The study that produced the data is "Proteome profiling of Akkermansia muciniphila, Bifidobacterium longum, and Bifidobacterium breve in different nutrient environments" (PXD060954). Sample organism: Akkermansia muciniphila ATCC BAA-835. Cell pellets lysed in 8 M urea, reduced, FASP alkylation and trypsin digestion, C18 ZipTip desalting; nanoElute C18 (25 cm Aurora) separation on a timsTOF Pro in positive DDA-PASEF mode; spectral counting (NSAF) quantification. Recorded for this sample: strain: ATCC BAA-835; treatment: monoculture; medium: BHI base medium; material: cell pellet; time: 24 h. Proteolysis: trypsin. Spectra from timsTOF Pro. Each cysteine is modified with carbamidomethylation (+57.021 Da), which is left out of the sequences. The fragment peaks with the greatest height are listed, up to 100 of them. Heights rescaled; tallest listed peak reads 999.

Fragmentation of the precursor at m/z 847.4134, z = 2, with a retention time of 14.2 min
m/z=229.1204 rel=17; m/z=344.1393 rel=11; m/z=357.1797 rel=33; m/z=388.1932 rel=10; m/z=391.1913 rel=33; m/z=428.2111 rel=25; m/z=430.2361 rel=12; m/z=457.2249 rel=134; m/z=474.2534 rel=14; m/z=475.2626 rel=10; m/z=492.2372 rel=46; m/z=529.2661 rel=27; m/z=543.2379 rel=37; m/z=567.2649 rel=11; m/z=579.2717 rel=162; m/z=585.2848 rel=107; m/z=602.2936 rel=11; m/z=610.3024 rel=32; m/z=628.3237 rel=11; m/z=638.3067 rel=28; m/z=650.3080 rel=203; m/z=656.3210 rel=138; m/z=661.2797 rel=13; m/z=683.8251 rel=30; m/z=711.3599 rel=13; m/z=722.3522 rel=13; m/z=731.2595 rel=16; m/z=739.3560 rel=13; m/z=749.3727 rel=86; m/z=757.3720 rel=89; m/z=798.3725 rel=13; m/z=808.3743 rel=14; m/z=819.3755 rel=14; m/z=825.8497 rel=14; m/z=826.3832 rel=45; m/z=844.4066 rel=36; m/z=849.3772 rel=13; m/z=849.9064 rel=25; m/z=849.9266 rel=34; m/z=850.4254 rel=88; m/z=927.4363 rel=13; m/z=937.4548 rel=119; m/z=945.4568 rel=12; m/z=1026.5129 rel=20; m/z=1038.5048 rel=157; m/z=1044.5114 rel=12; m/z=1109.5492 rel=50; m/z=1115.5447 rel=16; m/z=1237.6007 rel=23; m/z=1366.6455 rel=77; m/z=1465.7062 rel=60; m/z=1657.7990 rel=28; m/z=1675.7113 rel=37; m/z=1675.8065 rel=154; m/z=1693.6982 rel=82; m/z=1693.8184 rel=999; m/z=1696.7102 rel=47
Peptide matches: {"LDVEQATSTVASTESR": "99%"}
Mods: none | Monoisotopic mass: 1692.8166 Da | Precursor error: -2.6 ppm | From protein: RND efflux system, outer membrane lipoprotein, NodT family (Amuc_0105, B2ULQ6) | Residues: 210-225
Peak labels:
* 391.1913 = y3
* 492.2372 = y4
* 579.2717 = y5
* 650.3080 = y6
* 749.3727 = y7
* 850.4254 = y8
* 937.4548 = y9
* 1038.5048 = y10
* 1109.5492 = y11
* 1237.6007 = y12
* 1366.6455 = y13
* 683.8251 = y13++
* 1465.7062 = y14
* 229.1204 = b2
* 457.2249 = b4
* 585.2848 = b5
* 656.3210 = b6
* 757.3720 = b7
* 844.4066 = b8
* 945.4568 = b9
* 1044.5114 = b10
* 1115.5447 = b11
* 610.3024 = y12-H2O++
* 638.3067 = b6-H2O
* 739.3560 = b7-H2O
* 826.3832 = b8-H2O
* 927.4363 = b9-H2O
* 1026.5129 = b10-H2O
* 628.3237 = a6
* 1693.8184 = parent
* 428.2111 = VEQA internal